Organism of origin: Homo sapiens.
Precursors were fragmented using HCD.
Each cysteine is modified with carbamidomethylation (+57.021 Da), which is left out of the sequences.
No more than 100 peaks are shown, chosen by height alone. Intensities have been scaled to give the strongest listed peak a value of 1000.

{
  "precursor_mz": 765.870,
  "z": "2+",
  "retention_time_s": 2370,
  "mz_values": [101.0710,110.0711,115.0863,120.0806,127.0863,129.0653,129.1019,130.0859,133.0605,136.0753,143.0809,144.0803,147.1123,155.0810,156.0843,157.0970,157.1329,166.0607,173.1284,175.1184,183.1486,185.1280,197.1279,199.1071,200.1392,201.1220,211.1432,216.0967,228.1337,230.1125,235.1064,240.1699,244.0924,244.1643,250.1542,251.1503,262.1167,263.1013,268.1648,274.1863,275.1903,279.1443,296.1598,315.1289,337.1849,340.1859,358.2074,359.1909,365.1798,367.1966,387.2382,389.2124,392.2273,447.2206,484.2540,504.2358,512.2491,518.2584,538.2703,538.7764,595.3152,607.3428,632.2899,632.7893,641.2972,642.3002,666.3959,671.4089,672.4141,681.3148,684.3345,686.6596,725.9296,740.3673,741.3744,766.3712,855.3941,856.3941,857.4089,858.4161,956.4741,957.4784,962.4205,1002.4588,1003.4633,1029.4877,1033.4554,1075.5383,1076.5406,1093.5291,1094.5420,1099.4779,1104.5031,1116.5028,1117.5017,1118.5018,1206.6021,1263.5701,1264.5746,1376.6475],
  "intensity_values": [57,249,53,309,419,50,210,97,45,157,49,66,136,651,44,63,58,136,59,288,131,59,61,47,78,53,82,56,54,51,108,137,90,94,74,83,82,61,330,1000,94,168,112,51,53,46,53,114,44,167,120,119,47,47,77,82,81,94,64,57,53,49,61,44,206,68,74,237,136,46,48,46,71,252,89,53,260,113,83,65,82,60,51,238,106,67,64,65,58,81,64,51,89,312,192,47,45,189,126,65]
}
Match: GPLFNFDVHDDVR (very strong, 99%)
Share of listed intensity explained: 58%; Bond coverage: 11 of 12; Protein: Protein FAM50A (FAM50A, Q14320); Protein positions: 277-289; Taxon: Homo sapiens; Precursor neutral mass: 1529.725 Da
Matched peaks:
imm. H: 110.07
imm. F: 120.08
a2: 127.09
b2: 155.08
b2 M+1: 156.08
y1: 175.12
int(PL-28): 183.15
int(PL): 211.14
int(FD-28): 235.11
a3: 240.17
b3-18: 250.15
int(FN): 262.12
int(FD): 263.10
b3: 268.16
y2: 274.19
y2 M+1: 275.19
y3: 389.21
y4: 504.24
b5-17: 512.25
y10^2: 632.29
y10^2 M+1: 632.79
y5: 641.30
y5 M+1: 642.30
y6: 740.37
y6 M+1: 741.37
y7: 855.39
y7 M+1: 856.39
y8: 1002.46
y8 M+1: 1003.46
y9-17: 1099.48
y9: 1116.50
y9 M+1: 1117.50
y9 M+2: 1118.50
y10: 1263.57
y10 M+1: 1264.57
y11: 1376.65